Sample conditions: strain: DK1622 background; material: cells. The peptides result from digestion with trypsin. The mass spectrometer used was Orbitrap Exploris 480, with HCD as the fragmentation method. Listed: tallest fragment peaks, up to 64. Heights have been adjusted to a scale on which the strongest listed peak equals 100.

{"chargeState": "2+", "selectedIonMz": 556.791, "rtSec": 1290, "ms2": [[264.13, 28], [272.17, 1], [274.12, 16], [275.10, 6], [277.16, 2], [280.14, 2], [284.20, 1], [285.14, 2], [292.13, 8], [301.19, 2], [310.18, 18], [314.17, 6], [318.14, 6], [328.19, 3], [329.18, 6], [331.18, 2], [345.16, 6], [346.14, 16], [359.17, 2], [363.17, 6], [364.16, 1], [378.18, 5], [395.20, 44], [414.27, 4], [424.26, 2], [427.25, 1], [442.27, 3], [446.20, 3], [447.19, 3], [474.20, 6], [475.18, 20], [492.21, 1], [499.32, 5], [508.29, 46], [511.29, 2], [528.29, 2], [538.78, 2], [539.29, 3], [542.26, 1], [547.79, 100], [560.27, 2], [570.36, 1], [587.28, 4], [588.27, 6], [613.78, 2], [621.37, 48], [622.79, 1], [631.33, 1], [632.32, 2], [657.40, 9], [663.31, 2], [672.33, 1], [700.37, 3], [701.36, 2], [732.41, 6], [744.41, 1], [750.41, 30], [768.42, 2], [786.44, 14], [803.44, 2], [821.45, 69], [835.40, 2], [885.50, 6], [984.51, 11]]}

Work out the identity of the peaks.
395.20 → y3
508.29 → y4
621.37 → y5
750.41 → y6
821.45 → y7
984.51 → y8
292.13 → b2
363.17 → b3
492.21 → b4
378.18 → y3-17
732.41 → y6-18
803.44 → y7-18
274.12 → b2-18
275.10 → b2-17
345.16 → b3-18
346.14 → b3-17
474.20 → b4-18
475.18 → b4-17
587.28 → b5-18
588.27 → b5-17
700.37 → b6-18
264.13 → a2
547.79 → precursor-18^2+
277.16 → internal-IY
314.17 → internal-AEL
427.25 → internal-AELI

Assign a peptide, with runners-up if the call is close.
QYAELIYGR, probability 99%

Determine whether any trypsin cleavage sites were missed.
The peptide contains none.

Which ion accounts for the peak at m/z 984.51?
The signal at m/z 984.51 corresponds to y8, namely the last 8 residues (YAELIYGR), charge 1+.